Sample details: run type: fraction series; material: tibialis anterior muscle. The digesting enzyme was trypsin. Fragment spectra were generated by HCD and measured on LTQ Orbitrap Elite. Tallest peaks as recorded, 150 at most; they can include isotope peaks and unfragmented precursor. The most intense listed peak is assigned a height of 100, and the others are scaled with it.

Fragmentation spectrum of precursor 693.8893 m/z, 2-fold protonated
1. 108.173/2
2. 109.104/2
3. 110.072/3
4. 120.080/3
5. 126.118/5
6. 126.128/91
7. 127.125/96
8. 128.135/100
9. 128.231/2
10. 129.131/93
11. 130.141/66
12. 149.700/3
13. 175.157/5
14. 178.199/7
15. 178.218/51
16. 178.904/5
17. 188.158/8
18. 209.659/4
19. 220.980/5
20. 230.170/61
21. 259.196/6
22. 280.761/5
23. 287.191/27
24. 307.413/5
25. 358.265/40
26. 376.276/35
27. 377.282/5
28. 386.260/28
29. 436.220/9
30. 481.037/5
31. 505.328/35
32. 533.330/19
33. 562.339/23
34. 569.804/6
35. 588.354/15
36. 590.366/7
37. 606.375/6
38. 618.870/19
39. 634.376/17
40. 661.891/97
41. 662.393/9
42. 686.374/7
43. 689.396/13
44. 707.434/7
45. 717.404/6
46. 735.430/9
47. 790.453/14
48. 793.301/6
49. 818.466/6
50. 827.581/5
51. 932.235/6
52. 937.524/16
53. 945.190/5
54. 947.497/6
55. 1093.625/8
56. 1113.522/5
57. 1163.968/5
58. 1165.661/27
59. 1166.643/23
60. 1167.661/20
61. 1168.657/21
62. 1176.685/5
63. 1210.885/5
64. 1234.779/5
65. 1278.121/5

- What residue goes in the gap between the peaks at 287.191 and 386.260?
  A difference of 99.069 is observed; it matches valine (V), residue mass 99.068.

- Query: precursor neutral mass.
  With 1.00728 as the proton mass, (m/z − 1.00728) × 2 = 1385.764 Da.

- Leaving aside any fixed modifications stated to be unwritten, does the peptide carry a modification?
  Yes, it carries a TMT 6/10/11-plex tag on the N-terminus, oxidation on M6 and a TMT 6/10/11-plex tag on K8.

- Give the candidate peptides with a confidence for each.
  [TMT6plex]-GVFTTM[Oxidation]EK[TMT6plex]
ID confidence: 99%

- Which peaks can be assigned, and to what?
  376.276 → y1
287.191 → b1
386.260 → b2
533.330 → b3
634.376 → b4
735.430 → b5
588.354 → y3-CH4SO
790.453 → y5-CH4SO
937.524 → y6-CH4SO
818.466 → b6-CH4SO
259.196 → a1
358.265 → a2
707.434 → a5
661.891 → precursor-CH4SO(2+)
120.080 → imm. F
230.170 → intact tag
126.118 → tag reporter
126.128 → tag reporter
127.125 → tag reporter
128.135 → tag reporter
129.131 → tag reporter
130.141 → tag reporter
377.282 → y1 M+1
662.393 → precursor-CH4SO(2+) M+1